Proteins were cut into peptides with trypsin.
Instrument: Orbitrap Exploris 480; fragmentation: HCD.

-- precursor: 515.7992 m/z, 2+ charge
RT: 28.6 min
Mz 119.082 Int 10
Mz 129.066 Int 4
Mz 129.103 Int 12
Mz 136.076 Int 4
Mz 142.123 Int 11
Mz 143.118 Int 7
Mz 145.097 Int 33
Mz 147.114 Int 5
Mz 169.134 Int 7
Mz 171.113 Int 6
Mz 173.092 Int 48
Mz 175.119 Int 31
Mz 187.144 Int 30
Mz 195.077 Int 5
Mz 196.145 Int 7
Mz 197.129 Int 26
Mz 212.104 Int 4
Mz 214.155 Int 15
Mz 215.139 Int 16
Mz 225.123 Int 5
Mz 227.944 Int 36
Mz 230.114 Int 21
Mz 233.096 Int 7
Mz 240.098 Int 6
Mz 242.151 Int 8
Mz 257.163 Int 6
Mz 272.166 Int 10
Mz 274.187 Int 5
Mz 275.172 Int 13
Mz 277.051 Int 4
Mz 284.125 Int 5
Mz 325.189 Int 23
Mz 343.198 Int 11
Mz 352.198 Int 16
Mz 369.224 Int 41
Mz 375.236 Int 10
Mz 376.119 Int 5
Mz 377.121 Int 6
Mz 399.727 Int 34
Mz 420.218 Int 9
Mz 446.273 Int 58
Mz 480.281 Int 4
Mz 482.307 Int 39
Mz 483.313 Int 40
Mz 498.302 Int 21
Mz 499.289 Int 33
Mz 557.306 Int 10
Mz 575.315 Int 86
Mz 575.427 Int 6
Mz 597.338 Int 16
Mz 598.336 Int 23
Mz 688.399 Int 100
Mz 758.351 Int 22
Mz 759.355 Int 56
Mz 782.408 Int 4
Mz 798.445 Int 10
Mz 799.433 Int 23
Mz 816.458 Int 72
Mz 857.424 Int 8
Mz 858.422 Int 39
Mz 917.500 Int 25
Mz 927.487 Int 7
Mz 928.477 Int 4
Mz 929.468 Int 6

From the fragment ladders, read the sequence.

The 2+ precursor ion, m/z 515.7992, has neutral mass 1029.584 Da.

Reading the y ions from the C-terminus, with water plus a proton (19.018) as the start:
y1 175.119: +156.101 = R
y2 274.187: +99.068 = V
y3 375.236: +101.049 = T
y4 446.273: +71.037 = A
y5 575.315: +129.042 = E
y6 688.399: +113.084 = L/I
y7 816.458: +128.059 = Q
y8 917.500: +101.042 = T
Gap from the last y ion to MH+: 113.09 = L/I

b-ion series, N-terminus onward, starting at 1.007 (a proton):
b2 215.139: +214.132 = a gap that could be L/I + T
b3 343.198: +128.059 = Q

matched_peptide = LTQLEATVR; calculated_mass = 1029.582 Da. The steps do not tell L from I, so the letters chosen there are not shown by the ladders.

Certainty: near certain
Fragment matches:
- int(AT-CO), 145.097
- int(AT), 173.092
- y1, 175.119
- a2, 187.144
- b2-H2O, 197.129
- int(TQ-H2O), 212.104
- int(QL-CO), 214.155
- b2, 215.139
- int(TQ), 230.114
- int(QL), 242.151
- y2-NH3, 257.163
- y2, 274.187
- b3-H2O, 325.189
- b3, 343.198
- y3, 375.236
- y7-H2O^2+, 399.727
- y4, 446.273
- y5-H2O, 557.306
- y5, 575.315
- y6, 688.399
- y7-H2O, 798.445
- y7-NH3, 799.433
- y7, 816.458
- y8, 917.500